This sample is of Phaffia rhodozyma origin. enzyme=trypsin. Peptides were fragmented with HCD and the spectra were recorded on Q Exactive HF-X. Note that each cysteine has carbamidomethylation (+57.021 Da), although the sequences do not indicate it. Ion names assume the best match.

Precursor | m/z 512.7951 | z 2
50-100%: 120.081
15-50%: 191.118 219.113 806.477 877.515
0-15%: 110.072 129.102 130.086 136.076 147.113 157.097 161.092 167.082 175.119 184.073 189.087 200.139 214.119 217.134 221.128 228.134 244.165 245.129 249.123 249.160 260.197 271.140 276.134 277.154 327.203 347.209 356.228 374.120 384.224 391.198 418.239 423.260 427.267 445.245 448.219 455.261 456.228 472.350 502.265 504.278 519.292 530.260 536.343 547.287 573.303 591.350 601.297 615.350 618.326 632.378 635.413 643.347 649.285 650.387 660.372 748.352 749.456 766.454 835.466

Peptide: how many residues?
Residue count: 9.

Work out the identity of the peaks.
120.081: imm(F)
129.102: y1-H2O
130.086: y1-NH3
136.076: imm(Y)
147.113: y1
157.097: internal GV
191.118: a2
200.139: internal NL-CO
214.119: internal VN
219.113: b2
228.134: internal NL
249.160: internal LY-CO
260.197: y2
271.140: internal GVN
276.134: b3
277.154: internal LY
327.203: internal VNL
384.224: internal GVNL
391.198: internal NLY
423.260: y3
504.278: p-NH3++
536.343: y4
650.387: y5
749.456: y6
806.477: y7
877.515: y8

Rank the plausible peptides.
FAGVNLYIK - near certain

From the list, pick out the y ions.
y1, y2, y3, y4, y5, y6, y7 and y8.